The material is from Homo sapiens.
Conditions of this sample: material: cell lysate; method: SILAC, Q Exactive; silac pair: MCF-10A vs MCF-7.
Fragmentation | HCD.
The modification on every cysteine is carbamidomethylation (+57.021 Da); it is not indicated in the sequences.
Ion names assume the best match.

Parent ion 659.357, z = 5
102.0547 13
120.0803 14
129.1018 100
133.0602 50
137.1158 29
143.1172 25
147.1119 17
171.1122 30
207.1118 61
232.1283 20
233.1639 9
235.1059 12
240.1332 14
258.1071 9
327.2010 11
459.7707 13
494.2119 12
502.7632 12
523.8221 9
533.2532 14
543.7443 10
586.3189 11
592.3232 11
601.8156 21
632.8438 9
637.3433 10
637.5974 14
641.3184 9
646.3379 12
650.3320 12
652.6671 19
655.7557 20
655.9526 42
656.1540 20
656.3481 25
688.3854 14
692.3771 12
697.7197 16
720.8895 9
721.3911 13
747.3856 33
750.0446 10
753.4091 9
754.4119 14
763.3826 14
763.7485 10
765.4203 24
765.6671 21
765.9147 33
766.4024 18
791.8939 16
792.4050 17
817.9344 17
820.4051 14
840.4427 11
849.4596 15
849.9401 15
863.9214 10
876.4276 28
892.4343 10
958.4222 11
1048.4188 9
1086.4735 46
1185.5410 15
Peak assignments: 102.05 imm(E), 120.08 imm(F), 129.10 y1-H2O, 147.11 y1, 207.11 a2, 235.11 b2, 327.20 PTK internal, 459.77 b8++, 502.76 y8++, 523.82 b9++, 533.25 y4, 601.82 y10++, 646.34 y5, 655.76 p-H2O^5, 655.95 p-NH3^5, 656.15 p-NH3^5 isotope, 697.72 b18+++, 747.39 y6, 753.41 b13++, 763.75 b20+++, 792.41 y20+++, 817.93 b14++, 849.46 b22+++, 876.43 y7
Plausible peptides:
- SFDKAKLKKTETQEKNTLPTKETIEQEK [0.90]
Elemental formula: C143H242N38O50; Calculated monoisotopic mass: 3291.7562 Da; Explained intensity: 45%; From protein: Thymosin beta-10 (TMSB10, P63313); Observed mass: 3291.749 Da; Residues whose order the peaks leave open: S1-F2, D3-K8, T10-Q13, K15-L18, P19-T20, E25-E27